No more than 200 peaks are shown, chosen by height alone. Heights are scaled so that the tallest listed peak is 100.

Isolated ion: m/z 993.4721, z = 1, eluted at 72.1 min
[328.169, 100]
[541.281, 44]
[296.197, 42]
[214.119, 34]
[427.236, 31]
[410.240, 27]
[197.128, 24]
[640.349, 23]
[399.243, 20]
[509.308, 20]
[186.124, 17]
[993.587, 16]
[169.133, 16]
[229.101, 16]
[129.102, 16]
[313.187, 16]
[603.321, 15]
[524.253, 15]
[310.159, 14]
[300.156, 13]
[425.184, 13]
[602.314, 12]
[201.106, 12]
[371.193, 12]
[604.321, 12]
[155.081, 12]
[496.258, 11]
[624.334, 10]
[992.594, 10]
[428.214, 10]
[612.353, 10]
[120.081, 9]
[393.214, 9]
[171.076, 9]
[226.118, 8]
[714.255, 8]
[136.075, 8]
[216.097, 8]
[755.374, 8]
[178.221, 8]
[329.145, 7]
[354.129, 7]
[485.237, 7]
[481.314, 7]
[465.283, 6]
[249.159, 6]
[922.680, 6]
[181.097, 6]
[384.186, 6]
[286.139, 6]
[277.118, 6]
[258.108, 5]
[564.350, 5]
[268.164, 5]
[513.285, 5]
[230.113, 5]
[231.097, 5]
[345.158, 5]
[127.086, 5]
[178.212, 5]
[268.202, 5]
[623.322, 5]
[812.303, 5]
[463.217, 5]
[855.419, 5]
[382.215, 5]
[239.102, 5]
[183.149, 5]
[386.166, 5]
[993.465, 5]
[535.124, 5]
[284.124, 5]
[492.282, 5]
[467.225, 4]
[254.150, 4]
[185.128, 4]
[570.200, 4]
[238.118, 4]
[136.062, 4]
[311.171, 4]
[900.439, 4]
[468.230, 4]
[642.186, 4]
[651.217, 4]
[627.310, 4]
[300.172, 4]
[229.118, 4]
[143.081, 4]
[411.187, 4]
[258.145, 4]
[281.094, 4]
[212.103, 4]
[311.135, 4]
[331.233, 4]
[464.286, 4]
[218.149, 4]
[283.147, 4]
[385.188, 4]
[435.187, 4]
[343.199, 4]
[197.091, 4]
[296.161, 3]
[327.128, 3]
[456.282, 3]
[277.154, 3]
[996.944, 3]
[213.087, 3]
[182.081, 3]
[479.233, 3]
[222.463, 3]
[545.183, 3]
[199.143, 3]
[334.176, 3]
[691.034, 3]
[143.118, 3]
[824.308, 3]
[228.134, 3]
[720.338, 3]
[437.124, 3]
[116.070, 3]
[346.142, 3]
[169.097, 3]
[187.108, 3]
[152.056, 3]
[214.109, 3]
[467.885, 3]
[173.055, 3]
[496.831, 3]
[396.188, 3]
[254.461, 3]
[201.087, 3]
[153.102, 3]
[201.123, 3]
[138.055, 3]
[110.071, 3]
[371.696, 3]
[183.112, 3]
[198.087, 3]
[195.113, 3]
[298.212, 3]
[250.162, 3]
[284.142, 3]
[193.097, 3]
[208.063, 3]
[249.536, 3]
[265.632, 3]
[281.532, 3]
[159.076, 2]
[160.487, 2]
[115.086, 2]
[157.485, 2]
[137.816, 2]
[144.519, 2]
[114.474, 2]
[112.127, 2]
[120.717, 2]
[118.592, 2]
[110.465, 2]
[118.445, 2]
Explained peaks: imm Y (136.08), y1 (182.08), a2 (201.11), b2 (229.10), y2 (239.10), PVV internal (296.20), a3 (300.17), VVN internal (313.19), b3 (328.17), NVD internal (329.15), y3 (354.13), NVDG internal (386.17), a4 (399.24), PVVN internal (410.24), b4 (427.24), VNVD internal (428.21), y4-H2O (435.19), PVVNV internal (509.31), a5 (513.29), b5-NH3 (524.25), b5 (541.28), a6 (612.35), b6-NH3 (623.32), PVVNVD internal (624.33), b6 (640.35), b7 (755.37), precursor (993.47)
Likeliest peptide: MPVVNVDGY
P(correct): 0.99
Molecular formula: C44H68N10O14S | Protein match: Carboxypeptidase B2 (CPB2, Q96IY4) | Position in protein: 220-228

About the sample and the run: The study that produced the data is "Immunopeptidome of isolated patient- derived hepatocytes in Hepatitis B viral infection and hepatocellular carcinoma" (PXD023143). The specimen is from Homo sapiens. Undigested sample; no protease applied. Mass spectrometer Orbitrap Fusion Lumos, fragmentation HCD.